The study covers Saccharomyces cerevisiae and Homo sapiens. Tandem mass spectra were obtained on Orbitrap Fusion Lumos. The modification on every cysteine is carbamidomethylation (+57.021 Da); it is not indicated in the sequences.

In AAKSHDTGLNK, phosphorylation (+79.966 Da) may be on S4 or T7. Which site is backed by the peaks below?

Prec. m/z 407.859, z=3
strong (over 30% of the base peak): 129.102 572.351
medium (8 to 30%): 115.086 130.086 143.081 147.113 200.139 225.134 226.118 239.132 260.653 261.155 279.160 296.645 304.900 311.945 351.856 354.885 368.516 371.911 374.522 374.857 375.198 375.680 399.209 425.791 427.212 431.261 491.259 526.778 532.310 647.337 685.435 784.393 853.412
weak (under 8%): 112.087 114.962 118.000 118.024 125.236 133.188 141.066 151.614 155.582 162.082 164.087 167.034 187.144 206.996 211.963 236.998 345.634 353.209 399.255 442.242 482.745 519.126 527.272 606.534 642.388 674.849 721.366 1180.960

A fit to y5 at 532.310, y6 at 647.337 and y7 at 784.393 is obtained with S4 and not with T7. The position is S4, as in AAKS(ph)HDTGLNK.

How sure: very high
Fragment ions: {"a2": 115.086, "y1-18": 129.102, "y1-17": 130.086, "b2": 143.081, "y1": 147.113, "b5-98^2": 239.132, "y2": 261.155, "b6-98^2": 296.645, "b6^2": 345.634, "prec-98^3": 375.198, "b8-98^2": 375.680, "y8-98^2": 427.212, "y4": 431.261, "y9-98^2": 491.259, "y10-98^2": 526.778, "y10-98^2+i": 527.272, "y5": 532.310, "y6": 647.337, "y7": 784.393, "y8-98": 853.412}